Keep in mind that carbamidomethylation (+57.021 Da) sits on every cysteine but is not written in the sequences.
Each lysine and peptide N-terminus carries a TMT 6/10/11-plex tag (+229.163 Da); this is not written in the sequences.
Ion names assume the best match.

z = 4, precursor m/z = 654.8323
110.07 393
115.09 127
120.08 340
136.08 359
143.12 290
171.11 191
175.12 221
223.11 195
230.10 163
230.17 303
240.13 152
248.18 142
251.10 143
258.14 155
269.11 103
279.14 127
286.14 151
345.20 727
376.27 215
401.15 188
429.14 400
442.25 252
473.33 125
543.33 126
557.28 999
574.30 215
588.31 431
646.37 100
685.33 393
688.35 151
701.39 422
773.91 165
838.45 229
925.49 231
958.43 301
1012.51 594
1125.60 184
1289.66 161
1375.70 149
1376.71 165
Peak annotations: 175.12 [y1], 588.31 [y5], 701.39 [y6], 838.45 [y7], 925.49 [y8], 1012.51 [y9], 1125.60 [y10], 1375.70 [y12], 688.35 [y12 2+], 345.20 [b1], 442.25 [b2], 557.28 [b3], 685.33 [b4], 958.43 [b7], 286.14 [y5-NH3 2+], 143.12 [int(GL-CO)], 171.11 [int(GL)], 223.11 [int(SY-CO)], 240.13 [int(GLS-H2O)], 251.10 [int(SY)], 258.14 [int(GLS)], 110.07 [imm. H], 136.08 [imm. Y], 230.17 [intact tag], 1376.71 [y12 isotope]
Plausible peptides:
1. DPDQTDGLGLSYLSSHIANVER (confidence 99%)
Modified residues: only the fixed ones; Formula: C109[13C]4H179N30[15N]O40; Calculated mass: 2615.3030 Da; Share of listed intensity explained: 74%; Bond coverage: 13 of 21

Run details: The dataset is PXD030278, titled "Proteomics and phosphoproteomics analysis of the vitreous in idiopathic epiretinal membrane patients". Biological source: Homo sapiens. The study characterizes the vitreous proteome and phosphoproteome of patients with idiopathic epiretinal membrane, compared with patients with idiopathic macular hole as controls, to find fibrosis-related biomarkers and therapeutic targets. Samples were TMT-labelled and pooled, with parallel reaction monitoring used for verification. Experimental condition: material: vitreous humor. Enzyme: trypsin. Spectra from Orbitrap Exploris 480, fragmentation method HCD.